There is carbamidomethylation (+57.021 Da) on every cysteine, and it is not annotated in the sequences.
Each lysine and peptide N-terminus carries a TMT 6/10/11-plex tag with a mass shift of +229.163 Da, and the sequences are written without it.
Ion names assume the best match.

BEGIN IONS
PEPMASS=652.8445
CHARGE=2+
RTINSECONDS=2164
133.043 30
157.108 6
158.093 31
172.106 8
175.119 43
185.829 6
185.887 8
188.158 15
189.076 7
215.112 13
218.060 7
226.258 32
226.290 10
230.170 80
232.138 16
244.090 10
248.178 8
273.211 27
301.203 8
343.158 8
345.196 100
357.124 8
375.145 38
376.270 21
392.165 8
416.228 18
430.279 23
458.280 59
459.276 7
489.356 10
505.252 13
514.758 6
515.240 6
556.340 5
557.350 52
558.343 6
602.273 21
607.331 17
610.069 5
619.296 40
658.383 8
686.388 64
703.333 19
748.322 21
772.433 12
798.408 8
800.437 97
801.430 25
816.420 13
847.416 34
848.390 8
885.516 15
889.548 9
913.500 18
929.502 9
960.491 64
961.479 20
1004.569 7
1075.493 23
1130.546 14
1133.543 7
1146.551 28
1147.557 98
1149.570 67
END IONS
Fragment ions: [(175.119, "y1"), (232.138, "y2"), (392.165, "y3"), (505.252, "y4"), (619.296, "y5"), (847.416, "y7"), (960.491, "y8"), (345.196, "b1"), (458.280, "b2"), (557.350, "b3"), (686.388, "b4"), (800.437, "b5"), (157.108, "y1-18"), (158.093, "y1-17"), (215.112, "y2-17"), (375.145, "y3-17"), (602.273, "y5-17"), (430.279, "a2"), (772.433, "a5"), (218.060, "CG internal"), (244.090, "EN internal"), (343.158, "VEN internal"), (133.043, "imm C(cam)"), (230.170, "tag ion")]
Top hit: DIVENICGR
How sure: almost certain
PTMs: only the fixed ones
Monoisotopic mass: 1303.6757 Da
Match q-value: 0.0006
From protein: Lamina-associated polypeptide 2, isoform alpha (TMPO, P42166)
Protein positions: 324-332
Protein's organism: Homo sapiens
Neutral mass: 1303.674 Da

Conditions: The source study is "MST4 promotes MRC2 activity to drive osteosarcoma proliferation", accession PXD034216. The sample was obtained from Homo sapiens. The sample: strain: SaOS-2; material: osteosarcoma cells; tmt mix: MST4 overexpression and empty vector control, three replicates each. The proteins were cleaved with trypsin. Precursors were fragmented using HCD; instrument: Orbitrap Fusion.